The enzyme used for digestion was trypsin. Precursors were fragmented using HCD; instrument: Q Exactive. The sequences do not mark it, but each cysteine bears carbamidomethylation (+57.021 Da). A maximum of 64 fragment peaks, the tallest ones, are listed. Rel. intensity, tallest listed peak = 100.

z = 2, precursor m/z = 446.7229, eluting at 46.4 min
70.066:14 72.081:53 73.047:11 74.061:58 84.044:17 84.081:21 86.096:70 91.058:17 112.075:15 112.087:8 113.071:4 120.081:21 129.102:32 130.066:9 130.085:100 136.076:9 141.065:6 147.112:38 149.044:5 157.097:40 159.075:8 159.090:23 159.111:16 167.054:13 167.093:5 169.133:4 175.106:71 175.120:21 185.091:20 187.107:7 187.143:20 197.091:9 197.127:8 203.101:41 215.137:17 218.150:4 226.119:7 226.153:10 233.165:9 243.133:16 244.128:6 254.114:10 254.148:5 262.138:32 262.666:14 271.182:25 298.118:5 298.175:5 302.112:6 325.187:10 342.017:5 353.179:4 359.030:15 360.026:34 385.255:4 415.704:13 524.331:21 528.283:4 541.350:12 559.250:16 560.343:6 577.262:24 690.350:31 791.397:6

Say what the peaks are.
* 74.061 = a1
* 84.044 = immonium E-H2O
* 84.081 = immonium K-NH3
* 86.096 = immonium L/I
* 129.102 = y1-H2O
* 130.085 = y1-NH3
* 147.112 = y1
* 159.090 = immonium W
* 175.106 = a2
* 185.091 = b2-H2O
* 187.143 = int(TL-CO)
* 197.127 = int(TL-H2O)
* 203.101 = b2
* 215.137 = int(TL)
* 243.133 = int(LE)
* 244.128 = y2-H2O
* 262.138 = y2
* 298.175 = b3-H2O
* 302.112 = int(WD)
* 559.250 = y4-H2O
* 577.262 = y4
* 690.350 = y5
* 791.397 = y6

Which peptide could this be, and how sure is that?
TTLEWDK
Conf.: almost certain

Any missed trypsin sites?
No missed sites.

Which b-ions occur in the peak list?
b2.